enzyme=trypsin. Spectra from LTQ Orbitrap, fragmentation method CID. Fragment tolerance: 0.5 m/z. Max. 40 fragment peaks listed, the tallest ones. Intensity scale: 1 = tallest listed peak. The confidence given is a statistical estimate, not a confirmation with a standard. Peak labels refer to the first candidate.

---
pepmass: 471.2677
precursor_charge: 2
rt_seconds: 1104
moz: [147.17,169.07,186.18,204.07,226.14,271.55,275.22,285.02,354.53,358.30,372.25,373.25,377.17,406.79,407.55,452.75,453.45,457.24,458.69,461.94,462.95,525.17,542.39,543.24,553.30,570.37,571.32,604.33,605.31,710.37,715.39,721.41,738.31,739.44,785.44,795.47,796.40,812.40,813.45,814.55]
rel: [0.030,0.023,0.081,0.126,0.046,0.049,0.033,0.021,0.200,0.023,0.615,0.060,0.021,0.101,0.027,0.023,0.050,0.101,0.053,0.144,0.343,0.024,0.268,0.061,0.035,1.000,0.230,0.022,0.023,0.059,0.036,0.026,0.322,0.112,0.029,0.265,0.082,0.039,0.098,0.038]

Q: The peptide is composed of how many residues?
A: Peptide length = 8 residues.

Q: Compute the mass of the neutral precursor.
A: That works out to 940.521 Da: (m/z − 1.00728) × 2.

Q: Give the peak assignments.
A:
147.17  y_1+ +K
204.07  y_2+ +G
275.22  y_3+ +A
372.25  y_4+ +P
785.44  y_7+ +NWI
457.24  b_3+ +RNW
570.37  b_4+ +I
738.31  b_6+ +PA
795.47  b_7+ +G
186.18  y_2-H2O+
553.30  b_4-NH3+
721.41  b_6-NH3+
542.39  a_4+
373.25  y_4+ isotope
571.32  b_4+ isotope
739.44  b_6+ isotope
796.40  b_7+ isotope

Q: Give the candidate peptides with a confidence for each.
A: {"RNWIPAGK": "very high, 99%"}